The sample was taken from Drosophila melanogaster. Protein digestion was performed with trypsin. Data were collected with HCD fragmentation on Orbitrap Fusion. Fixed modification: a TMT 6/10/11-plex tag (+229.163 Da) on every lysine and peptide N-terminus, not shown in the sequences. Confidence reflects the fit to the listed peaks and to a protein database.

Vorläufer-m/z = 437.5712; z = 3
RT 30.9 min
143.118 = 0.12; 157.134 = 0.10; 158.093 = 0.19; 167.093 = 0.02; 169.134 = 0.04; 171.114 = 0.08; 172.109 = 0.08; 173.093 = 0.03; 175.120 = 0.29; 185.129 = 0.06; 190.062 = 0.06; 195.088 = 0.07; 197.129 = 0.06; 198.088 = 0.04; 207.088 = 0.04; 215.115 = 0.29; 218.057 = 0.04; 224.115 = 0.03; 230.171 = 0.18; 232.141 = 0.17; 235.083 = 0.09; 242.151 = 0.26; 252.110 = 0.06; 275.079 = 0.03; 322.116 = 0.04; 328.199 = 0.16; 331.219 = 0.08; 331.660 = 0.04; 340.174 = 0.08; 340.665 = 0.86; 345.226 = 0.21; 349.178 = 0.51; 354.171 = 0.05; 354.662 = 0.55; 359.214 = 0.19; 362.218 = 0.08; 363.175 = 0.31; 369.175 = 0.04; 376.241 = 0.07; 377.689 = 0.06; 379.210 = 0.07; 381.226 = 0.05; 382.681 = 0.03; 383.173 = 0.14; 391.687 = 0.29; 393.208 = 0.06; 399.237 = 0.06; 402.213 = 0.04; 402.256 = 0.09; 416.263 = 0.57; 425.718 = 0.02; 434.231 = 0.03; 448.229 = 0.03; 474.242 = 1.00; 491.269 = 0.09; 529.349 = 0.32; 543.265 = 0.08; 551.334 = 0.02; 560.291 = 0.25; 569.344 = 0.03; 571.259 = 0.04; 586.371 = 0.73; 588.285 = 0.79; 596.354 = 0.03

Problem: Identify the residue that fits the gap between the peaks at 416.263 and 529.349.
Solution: The residue mass of leucine or isoleucine (L/I) is 113.084, which matches the gap of 113.086.

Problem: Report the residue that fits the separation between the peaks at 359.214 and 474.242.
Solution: Delta = 115.028; match: aspartate (D) (residue mass 115.027).

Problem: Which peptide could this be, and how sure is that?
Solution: EDNHGLALGR, 99%

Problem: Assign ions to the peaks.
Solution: y1 (175.12); y2 (232.14); y3 (345.23); y4 (416.26); y5 (529.35); y6 (586.37); y7^2+ (362.22); b1 (359.21); b2 (474.24); b3 (588.29); b4^2+ (363.18); b5^2+ (391.69); b6^2+ (448.23); y1-NH3 (158.09); y2-NH3 (215.12); y3-NH3 (328.20); y4-NH3 (399.24); y6-NH3 (569.34); b3-NH3 (571.26); b4-H2O^2+ (354.17); b4-NH3^2+ (354.66); b5-H2O^2+ (382.68); b5-NH3^2+ (383.17); a1 (331.22); a3 (560.29); internal GL-CO (143.12); internal LA-CO (157.13); internal HG-CO (167.09); internal GL (171.11); internal LA (185.13); internal HG (195.09); internal NH-CO (224.12); internal GLA (242.15); internal NH (252.11); internal HGLA (379.21); tag ion (230.17)